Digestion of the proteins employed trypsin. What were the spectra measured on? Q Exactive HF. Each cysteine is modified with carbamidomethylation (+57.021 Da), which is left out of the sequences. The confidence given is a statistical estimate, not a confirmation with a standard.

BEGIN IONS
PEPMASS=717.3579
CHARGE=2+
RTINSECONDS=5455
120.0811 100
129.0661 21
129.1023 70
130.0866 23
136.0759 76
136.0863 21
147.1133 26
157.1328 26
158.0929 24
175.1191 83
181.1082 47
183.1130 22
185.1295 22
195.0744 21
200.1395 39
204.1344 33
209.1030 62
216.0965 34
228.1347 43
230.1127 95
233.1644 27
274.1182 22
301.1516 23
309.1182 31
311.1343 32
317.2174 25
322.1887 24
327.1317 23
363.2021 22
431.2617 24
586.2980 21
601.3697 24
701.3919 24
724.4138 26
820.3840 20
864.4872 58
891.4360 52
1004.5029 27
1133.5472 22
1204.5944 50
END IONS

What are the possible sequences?
TQAELAAYYTFR - 99%

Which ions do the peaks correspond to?
120.08,imm. F
136.08,imm. Y
157.13,internal LA-CO
158.09,y1-NH3
175.12,y1
185.13,internal LA
230.11,b2
301.15,b3
322.19,y2
327.13,internal YY
586.30,y4
820.38,y6
891.44,y7
1004.50,y8
1133.55,y9
1204.59,y10

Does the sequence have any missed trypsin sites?
Zero missed sites.